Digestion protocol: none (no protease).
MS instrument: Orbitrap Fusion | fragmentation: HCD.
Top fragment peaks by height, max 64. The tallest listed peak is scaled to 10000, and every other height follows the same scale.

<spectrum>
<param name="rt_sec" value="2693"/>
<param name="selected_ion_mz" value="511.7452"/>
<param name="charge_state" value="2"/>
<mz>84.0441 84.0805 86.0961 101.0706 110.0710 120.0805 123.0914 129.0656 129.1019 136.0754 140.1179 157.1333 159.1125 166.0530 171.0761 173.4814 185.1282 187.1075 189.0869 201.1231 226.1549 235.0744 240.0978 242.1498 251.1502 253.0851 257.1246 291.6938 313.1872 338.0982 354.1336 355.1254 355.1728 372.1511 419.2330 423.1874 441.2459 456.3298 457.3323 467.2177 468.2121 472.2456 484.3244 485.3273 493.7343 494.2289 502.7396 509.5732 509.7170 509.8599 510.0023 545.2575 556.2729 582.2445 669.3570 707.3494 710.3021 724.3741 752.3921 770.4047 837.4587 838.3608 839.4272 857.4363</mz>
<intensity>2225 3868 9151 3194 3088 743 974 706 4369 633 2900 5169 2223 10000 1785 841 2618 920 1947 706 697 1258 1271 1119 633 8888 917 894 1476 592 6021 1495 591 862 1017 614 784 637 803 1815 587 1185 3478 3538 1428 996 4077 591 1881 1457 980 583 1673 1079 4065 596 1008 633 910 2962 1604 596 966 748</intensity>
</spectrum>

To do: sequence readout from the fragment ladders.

Precursor: m/z 511.7452; charge: 2+; neutral mass: 1021.476 Da.

y series, C-terminal residue first, counted from water plus a proton (19.018):
y1 166.0530: +147.0352 = M(+15.99)
y2 253.0851: +87.0321 = S
y3 354.1336: +101.0485 = T
y4 467.2177: +113.0841 = L/I
y5 582.2445: +115.0268 = D
y6 710.3021: +128.0576 = Q
y7 838.3608: +128.0587 = Q
MH+ minus the last y ion: 184.12 = tentatively A + L/I, order unknown

The b series is read from the N-terminus and starts from a proton (1.007):
b2 185.1282: +184.1209 = tentatively A + L/I, order unknown
b3 313.1872: +128.0590 = Q
b4 441.2459: +128.0587 = Q
b5 556.2729: +115.0270 = D
b6 669.3570: +113.0841 = L/I
b7 770.4047: +101.0477 = T
b8 857.4363: +87.0316 = S
Gap between the last b ion and the whole peptide (MH+, less water): 147.04 = M(+15.99)

Partial sequence: [184.1209]QQDLTSM(+15.99). L is written for L/I.

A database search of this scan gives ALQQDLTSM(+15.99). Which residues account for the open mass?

Gap 184.1209 -> AL (184.121)
The whole peptide comes to 1021.475 Da, against 1021.476 measured.

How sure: confident
Assigned peaks: imm(Q-NH3) (84.0441), imm(L/I) (86.0961), imm(Q) (101.0706), a(2) (157.1333), y(1) (166.0530), b(2) (185.1282), y(2)-CH4SO (189.0869), y(2)-H2O (235.0744), int. LQ (242.1498), y(2) (253.0851), int. QQ (257.1246), b(3) (313.1872), y(3) (354.1336), int. QQD (372.1511), b(4) (441.2459), y(4) (467.2177), precursor-H2O++ (502.7396), b(5) (556.2729), y(5) (582.2445), b(6) (669.3570), y(6) (710.3021), b(7)-H2O (752.3921), b(7) (770.4047), y(7) (838.3608), b(8)-H2O (839.4272), b(8) (857.4363)